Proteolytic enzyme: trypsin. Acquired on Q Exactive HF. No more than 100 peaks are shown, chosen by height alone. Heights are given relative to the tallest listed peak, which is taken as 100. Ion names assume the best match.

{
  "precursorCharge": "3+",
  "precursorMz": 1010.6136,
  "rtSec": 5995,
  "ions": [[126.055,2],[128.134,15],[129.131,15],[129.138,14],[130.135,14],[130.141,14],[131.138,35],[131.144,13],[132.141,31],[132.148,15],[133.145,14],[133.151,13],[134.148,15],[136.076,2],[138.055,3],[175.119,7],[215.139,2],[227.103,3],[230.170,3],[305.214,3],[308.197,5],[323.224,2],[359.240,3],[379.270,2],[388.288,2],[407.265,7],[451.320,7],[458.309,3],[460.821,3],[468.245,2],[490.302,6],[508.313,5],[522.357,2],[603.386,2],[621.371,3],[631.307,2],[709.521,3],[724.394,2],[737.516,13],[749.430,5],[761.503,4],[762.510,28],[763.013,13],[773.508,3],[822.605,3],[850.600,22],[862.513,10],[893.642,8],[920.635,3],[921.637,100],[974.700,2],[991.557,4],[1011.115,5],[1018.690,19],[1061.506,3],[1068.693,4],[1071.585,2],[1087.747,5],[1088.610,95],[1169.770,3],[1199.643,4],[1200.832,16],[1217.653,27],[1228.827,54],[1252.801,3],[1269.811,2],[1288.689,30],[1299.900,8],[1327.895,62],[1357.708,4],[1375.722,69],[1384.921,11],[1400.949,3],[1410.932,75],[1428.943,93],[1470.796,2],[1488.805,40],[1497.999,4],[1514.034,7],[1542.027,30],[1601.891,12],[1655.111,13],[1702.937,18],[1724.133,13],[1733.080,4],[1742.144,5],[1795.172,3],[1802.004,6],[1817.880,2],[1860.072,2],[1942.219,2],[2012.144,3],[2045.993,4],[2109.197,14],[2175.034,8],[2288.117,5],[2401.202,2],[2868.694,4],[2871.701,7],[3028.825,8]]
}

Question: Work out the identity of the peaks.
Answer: y1 +R (175.119), y3 +AL (359.240), y4 +V (458.309), y5 +Y (621.371), y6 +Q (749.430), y7 +L (862.513), y8 +E (991.557), y9 +P (1088.610), y10 +E (1217.653), y11 +A (1288.689), y12 +S (1375.722), y13 +L (1488.805), y14 +L (1601.891), y15 +T (1702.937), y16 +V (1802.004), y18 +PL (2012.144), y19 +P (2109.197), b1 +[TMTpro]-K[TMTpro] (737.516), b2 +L (850.600), b3 +A (921.637), b4 +P (1018.690), b6 +PL (1228.827), b7 +V (1327.895), b8 +T (1428.943), b9 +L (1542.027), b10 +L (1655.111), b11 +S (1742.144), b13 +AE (1942.219), y9-NH3 (1071.585), y10-H2O (1199.643), y12-H2O (1357.708), y13-H2O (1470.796), b8-H2O (1410.932), b9-H2O++ (762.510), b11-H2O (1724.133), b12-H2O (1795.172), a1 (709.521), a2 (822.605), a3 (893.642), a6 (1200.832), a7 (1299.900), a8 (1400.949), a9 (1514.034), internal-TL (215.139), internal-EP (227.103), internal-PPL (308.197), internal-PPLV (407.265), internal-PELQ (468.245), internal-PPLVT (508.313), internal-PELQY (631.307), immonium Y (136.076), whole tag (305.214), tag reporter (128.134), tag reporter (129.131), tag reporter (129.138), tag reporter (130.135), tag reporter (130.141), tag reporter (131.138), tag reporter (131.144), tag reporter (132.141), tag reporter (132.148), tag reporter (133.145), tag reporter (133.151), tag reporter (134.148), b9-H2O++ isotope (763.013)

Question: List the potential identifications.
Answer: [TMTpro]-K[TMTpro]LAPPLVTLLSAEPELQYVALR, probability 0.99

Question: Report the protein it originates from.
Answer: AP complex subunit beta (Ap1b1, A0A0G2K2V2), residues 283 to 304.

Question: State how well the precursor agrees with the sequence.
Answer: Theoretical m/z = 1010.6135, thus error = +0.1 ppm.

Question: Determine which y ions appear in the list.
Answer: y1, y3, y4, y5, y6, y7, y8, y9, y10, y11, y12, y13, y14, y15, y16, y18 and y19.